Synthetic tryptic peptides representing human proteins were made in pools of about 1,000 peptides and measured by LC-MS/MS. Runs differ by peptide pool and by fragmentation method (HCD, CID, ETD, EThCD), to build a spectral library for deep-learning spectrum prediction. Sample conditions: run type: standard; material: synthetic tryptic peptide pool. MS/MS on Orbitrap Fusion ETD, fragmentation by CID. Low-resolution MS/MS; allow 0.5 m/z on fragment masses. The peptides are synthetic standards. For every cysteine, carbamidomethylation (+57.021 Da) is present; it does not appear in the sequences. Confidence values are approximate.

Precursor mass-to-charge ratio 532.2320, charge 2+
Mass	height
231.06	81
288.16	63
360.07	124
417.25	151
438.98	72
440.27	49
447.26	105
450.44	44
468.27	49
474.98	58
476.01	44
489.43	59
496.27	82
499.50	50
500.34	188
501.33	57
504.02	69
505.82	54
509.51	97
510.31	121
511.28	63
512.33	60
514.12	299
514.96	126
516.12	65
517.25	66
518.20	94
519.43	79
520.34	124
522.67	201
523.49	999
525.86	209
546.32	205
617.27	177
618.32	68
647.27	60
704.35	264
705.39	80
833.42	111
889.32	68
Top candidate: DDESAEEIR
ID confidence: 99%
PTMs: none | Formula: C41H66N12O21 | Share of listed intensity explained: 53% | Specificity: one end was not made by the enzyme | Residues the ladder does not order: none
Explained peaks: 523.49 p-H2O++, 704.35 y6+, 546.32 y4+, 617.27 y5+, 417.25 y3+, 360.07 b3+, 833.42 y7+, 447.26 b4+, 518.20 b5+, 231.06 b2+, 705.39 y6+ isotope, 618.32 y5+ isotope, 889.32 b8+, 288.16 y2+, 647.27 b6+